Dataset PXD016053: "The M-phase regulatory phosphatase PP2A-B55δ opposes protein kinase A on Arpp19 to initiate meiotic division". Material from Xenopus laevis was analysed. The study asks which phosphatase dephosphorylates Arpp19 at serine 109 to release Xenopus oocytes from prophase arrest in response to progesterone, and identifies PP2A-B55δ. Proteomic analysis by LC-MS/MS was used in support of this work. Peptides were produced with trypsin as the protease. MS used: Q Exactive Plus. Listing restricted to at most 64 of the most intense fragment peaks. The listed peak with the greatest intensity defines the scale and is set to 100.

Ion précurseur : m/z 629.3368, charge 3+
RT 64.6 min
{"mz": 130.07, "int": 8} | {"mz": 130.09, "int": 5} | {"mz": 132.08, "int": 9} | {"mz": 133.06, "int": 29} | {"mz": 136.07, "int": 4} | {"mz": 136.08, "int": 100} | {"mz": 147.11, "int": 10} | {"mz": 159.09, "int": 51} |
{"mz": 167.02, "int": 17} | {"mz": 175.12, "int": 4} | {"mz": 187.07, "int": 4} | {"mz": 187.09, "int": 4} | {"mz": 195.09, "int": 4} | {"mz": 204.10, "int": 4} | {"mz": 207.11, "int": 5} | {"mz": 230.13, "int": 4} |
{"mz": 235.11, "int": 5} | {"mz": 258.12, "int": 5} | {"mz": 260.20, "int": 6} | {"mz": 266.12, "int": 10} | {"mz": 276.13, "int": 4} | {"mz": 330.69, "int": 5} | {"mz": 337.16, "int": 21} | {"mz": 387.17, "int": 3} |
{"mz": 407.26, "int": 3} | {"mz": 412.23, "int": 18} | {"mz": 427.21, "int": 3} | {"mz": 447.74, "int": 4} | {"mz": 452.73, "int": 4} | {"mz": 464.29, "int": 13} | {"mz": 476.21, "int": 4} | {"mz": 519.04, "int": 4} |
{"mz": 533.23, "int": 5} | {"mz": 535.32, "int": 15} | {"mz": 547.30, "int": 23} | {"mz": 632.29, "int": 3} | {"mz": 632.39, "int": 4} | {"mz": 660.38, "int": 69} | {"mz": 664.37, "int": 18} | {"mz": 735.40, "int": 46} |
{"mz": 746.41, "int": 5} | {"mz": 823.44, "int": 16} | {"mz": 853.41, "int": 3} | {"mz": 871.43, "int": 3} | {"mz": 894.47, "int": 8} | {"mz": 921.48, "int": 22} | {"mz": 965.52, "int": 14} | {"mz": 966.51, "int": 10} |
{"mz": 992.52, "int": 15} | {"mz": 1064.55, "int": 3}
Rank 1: GHAAPILYAAWAEAGFIK
Estimated confidence: very high
Elemental formula: C91H132N22O22 | Monoisotopic mass: 1884.9887 Da | Observed mass: 1884.989 Da | Order not shown by the fragments: G1-H2, P5-I6
Peak annotations: 130.09 y1-NH3, 136.08 imm(Y), 147.11 y1, 159.09 imm(W), 195.09 b2, 207.11 internal-YA-CO, 230.13 internal-AW-CO, 235.11 internal-YA, 258.12 internal-AW, 260.20 y2, 266.12 b3, 276.13 internal-AGF, 330.69 b7^2, 337.16 b4, 387.17 internal-WAE, 407.26 y3, 412.23 b8^2, 447.74 b9^2, 452.73 y8-NH3^2, 464.29 y4, 535.32 y5, 547.30 b6, 660.38 b7, 664.37 y6, 735.40 y7, 823.44 b8, 921.48 y8, 965.52 b10, 992.52 y9